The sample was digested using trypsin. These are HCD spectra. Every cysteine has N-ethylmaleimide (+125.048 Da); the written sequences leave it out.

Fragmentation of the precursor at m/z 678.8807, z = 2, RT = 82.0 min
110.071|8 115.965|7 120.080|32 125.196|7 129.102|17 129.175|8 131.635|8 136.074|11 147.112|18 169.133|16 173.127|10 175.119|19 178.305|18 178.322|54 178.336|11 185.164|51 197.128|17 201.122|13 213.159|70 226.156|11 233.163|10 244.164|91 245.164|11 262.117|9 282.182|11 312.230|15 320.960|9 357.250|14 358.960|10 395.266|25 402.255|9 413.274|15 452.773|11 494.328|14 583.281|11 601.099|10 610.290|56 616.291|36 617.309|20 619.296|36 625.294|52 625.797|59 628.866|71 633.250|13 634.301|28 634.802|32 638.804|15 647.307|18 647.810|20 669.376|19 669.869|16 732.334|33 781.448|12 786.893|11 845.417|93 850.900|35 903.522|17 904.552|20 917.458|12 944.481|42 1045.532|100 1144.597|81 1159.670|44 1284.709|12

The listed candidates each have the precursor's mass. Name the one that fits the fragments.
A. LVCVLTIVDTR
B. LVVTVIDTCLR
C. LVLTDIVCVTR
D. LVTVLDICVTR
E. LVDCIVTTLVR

Answer: B
Ion matches (b and y): 3 for A, 10 for B, 3 for C, 5 for D and 3 for E.

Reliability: 0.99
Peak assignments:
175.119: y1
185.164: a2
213.159: b2
312.230: b3
395.266: b4-H2O
413.274: b4
494.328: b5-H2O
617.309: y4
669.869: prec-H2O^2
732.334: y5
845.417: y6
944.481: y7
1045.532: y8
1144.597: y9